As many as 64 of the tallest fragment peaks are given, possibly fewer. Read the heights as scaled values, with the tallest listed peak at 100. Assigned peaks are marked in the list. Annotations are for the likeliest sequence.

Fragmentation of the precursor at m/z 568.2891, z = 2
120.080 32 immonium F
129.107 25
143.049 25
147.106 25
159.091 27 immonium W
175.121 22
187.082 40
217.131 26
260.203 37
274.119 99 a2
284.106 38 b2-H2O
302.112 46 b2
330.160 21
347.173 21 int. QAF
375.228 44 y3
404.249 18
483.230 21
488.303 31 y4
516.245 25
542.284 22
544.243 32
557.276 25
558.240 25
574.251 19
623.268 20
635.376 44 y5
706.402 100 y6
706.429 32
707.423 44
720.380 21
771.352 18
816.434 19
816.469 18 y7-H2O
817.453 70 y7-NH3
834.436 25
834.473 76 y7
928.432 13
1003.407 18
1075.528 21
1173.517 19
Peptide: DWQAFLDLK, high, 99%
Calculated monoisotopic mass: 1134.5710 Da
Precursor mass error: -6.4 ppm
Share of listed intensity explained: 49%
Backbone bonds with an ion: 5 of 8
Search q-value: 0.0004
Neutral mass: 1134.564 Da
Order not fixed by the main ion series: D1-W2, D7-K9

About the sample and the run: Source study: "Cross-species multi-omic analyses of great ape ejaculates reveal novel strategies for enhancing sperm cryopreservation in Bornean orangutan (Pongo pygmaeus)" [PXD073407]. The study covers Pan troglodytes and Pongo pygmaeus. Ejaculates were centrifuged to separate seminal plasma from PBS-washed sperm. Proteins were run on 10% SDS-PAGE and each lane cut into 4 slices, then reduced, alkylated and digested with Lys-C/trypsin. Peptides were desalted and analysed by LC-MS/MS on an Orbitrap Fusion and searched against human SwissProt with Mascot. Proteins were proteolysed with trypsin. The data come from Orbitrap Fusion.